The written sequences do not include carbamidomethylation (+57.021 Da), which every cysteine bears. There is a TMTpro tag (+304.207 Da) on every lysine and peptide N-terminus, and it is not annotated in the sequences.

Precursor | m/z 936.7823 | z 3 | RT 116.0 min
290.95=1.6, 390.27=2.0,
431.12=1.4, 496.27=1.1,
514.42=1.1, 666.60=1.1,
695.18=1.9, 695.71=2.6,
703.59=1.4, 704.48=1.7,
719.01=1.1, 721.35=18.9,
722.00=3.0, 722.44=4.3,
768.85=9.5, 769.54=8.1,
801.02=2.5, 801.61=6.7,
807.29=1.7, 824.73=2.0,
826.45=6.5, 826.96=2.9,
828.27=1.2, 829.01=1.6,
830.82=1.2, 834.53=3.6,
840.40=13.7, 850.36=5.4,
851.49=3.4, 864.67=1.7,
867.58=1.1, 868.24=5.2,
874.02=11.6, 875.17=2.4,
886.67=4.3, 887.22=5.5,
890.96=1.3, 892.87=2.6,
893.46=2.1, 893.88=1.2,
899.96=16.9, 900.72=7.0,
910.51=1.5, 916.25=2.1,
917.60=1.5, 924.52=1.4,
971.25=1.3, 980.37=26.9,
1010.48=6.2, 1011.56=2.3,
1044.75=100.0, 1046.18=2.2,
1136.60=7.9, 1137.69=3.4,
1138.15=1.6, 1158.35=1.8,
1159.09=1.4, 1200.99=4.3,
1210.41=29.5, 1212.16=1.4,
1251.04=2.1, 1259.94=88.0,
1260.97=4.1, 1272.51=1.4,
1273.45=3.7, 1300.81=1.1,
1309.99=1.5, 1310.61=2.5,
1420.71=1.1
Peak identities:
1044.75  b12++
1259.94  b16++
1210.41  b15++
980.37  b11++
721.35  y7
899.96  b10++
768.85  b8++
1136.60  b14++
826.45  b9++
1010.48  y9
850.36  y8
851.49  y8 isotope
1011.56  y9 isotope
Match: TSDSFDKFDFCEPSFVTGN (99%)
Error: +0.2 ppm
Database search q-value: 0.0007
Protein's organism: Mus musculus
Order not shown by the fragments: T1-F8, P13-S14, T17-N19

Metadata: Sample: Mus musculus. Experimental condition: material: retina; mixed conditions: nine mouse strains at 4, 12 and 18 months, both sexes, plus pooled carrier channel. Protease for the digest: trypsin. Tandem mass spectra were obtained on Orbitrap Eclipse by means of CID fragmentation. Expect fragment mass errors of up to 0.5 m/z.